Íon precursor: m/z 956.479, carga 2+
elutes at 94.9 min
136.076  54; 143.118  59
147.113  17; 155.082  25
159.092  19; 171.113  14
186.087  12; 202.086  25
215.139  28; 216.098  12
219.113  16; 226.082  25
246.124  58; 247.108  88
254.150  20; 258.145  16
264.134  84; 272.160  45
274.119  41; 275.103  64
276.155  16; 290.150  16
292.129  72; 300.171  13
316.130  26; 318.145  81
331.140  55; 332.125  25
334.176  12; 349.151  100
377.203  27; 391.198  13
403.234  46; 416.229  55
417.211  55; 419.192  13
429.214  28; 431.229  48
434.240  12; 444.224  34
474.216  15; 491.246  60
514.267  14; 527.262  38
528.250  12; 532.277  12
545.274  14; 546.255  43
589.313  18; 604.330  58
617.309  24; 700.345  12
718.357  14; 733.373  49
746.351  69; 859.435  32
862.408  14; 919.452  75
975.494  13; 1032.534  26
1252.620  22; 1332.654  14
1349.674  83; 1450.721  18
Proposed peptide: QYGITPGYIWEINTEK (confidence 99%)
Modifications: none
Calculated monoisotopic mass: 1910.9414 Da
Matched intensity: 74%
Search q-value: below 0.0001
Order not shown by the fragments: Q1-Y2, G7-Y8
Peak identities:
136.076  54 [imm(Y)]; 143.118  59 [GI-CO internal]
147.113  17 [y1]; 155.082  25 [PG internal]
159.092  19 [imm(W)]; 171.113  14 [GI internal]
186.087  12 [unknown]; 202.086  25 [unknown]
215.139  28 [IT internal]; 216.098  12 [NT internal]
219.113  16 [unknown]; 226.082  25 [unknown]
246.124  58 [unknown]; 247.108  88 [unknown]
254.150  20 [GIT-H2O internal]; 258.145  16 [y2-H2O]
264.134  84 [a2]; 272.160  45 [GIT internal]
274.119  41 [b2-H2O]; 275.103  64 [b2-NH3]
276.155  16 [y2]; 290.150  16 [unknown]
292.129  72 [b2]; 300.171  13 [IW internal]
316.130  26 [WE internal]; 318.145  81 [PGY internal]
331.140  55 [b3-H2O]; 332.125  25 [b3-NH3]
334.176  12 [YGI internal]; 349.151  100 [b3]
377.203  27 [y3]; 391.198  13 [unknown]
403.234  46 [unknown]; 416.229  55 [unknown]
417.211  55 [unknown]; 419.192  13 [TPGY internal]
429.214  28 [IWE internal]; 431.229  48 [PGYI internal]
434.240  12 [unknown]; 444.224  34 [b4-H2O]
474.216  15 [y4-NH3]; 491.246  60 [y4]
514.267  14 [unknown]; 527.262  38 [unknown]
528.250  12 [unknown]; 532.277  12 [unknown]
545.274  14 [b5-H2O]; 546.255  43 [b5-NH3]
589.313  18 [unknown]; 604.330  58 [y5]
617.309  24 [PGYIW internal]; 700.345  12 [unknown]
718.357  14 [unknown]; 733.373  49 [y6]
746.351  69 [PGYIWE internal]; 859.435  32 [unknown]
862.408  14 [b8-H2O]; 919.452  75 [y7]
975.494  13 [b9-H2O]; 1032.534  26 [y8]
1252.620  22 [y10]; 1332.654  14 [y11-NH3]
1349.674  83 [y11]; 1450.721  18 [y12]

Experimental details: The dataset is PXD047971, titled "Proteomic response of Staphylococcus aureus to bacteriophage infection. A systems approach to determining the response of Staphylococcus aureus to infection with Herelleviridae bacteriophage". Source organism: Staphylococcus aureus. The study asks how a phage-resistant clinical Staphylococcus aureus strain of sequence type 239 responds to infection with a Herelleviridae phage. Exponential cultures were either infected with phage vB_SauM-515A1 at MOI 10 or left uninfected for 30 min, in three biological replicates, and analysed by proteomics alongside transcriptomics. Experimental condition: strain: SA191REV (sequence type 239); material: cells; medium: LB. Digestion was done with trypsin. Spectra from Q Exactive HF.